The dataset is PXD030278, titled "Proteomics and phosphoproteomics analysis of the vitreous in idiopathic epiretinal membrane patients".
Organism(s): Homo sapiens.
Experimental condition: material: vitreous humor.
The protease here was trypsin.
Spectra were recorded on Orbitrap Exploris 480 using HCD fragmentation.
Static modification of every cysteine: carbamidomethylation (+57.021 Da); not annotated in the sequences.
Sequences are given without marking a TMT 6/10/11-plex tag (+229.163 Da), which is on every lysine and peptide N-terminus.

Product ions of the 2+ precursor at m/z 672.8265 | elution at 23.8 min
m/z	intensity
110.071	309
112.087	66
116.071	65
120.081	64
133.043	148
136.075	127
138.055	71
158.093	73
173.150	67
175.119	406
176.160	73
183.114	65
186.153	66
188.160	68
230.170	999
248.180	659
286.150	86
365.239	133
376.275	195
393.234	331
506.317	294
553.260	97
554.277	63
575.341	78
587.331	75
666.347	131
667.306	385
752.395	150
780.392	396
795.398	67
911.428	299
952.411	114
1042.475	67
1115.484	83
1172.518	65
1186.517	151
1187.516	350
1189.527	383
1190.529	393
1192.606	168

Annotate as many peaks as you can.
* 175.119 = y1+
* 952.411 = y7+
* 393.234 = b1+
* 553.260 = b2+
* 667.306 = b3+
* 780.392 = b4+
* 911.428 = b5+
* 1042.475 = b6+
* 158.093 = y1-NH3+
* 286.150 = y2-NH3+
* 365.239 = a1+
* 752.395 = a4+
* 112.087 = imm(R-NH3)
* 133.043 = imm(C(cam))
* 136.075 = imm(Y)
* 230.170 = tag ion

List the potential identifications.
- YCNLMMQR (almost certain)

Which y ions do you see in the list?
y1 and y7.

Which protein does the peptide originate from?
Ribonuclease 4 (RNASE4, P34096), residues 52 to 59.